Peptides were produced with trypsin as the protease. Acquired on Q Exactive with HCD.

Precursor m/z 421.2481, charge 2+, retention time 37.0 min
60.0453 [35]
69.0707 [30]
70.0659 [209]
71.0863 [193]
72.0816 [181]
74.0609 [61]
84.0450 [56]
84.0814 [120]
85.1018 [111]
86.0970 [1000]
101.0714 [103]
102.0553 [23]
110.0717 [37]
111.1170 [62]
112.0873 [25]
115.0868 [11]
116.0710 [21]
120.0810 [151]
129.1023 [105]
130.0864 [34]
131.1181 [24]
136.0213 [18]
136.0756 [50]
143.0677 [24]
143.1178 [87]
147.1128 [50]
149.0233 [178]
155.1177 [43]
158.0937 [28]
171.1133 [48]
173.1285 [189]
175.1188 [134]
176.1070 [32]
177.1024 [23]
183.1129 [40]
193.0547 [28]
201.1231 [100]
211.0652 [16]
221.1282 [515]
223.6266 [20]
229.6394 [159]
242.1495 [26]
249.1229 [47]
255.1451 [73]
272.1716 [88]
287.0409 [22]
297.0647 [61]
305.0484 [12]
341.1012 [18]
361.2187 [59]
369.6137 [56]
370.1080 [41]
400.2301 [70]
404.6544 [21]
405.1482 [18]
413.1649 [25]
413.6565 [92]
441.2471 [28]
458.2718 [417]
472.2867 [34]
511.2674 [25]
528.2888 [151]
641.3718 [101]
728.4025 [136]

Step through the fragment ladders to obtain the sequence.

Taking the precursor at m/z 421.2481 with its charge of 2+, we get a neutral mass of 840.482 Da.

y series, C-terminal end first, starting from the mass of water plus a proton (19.018):
y1 175.1188: +156.1010 = R
y2 272.1716: +97.0528 = P
y3 400.2301: +128.0585 = Q
y4 528.2888: +128.0587 = Q
y5 641.3718: +113.0830 = L/I
y6 728.4025: +87.0307 = S
Delta mass, final y ion to intact peptide (MH+): 113.09 = L/I

Sequence matched: LSLQQPR (theoretical mass 840.482 Da). Caveat: nothing in these steps tells L from I.

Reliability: 98%
Matched peaks: 60.05 is imm. S, 70.07 is imm. P, 84.05 is imm. Q-NH3, 86.10 is imm. L/I, 101.07 is imm. Q, 112.09 is imm. R-NH3, 158.09 is y1-NH3+, 173.13 is a2+, 175.12 is y1+, 183.11 is b2-H2O+, 201.12 is b2+, 255.15 is y2-NH3+, 272.17 is y2+, 400.23 is y3+, 511.27 is y4-NH3+, 528.29 is y4+, 641.37 is y5+, 728.40 is y6+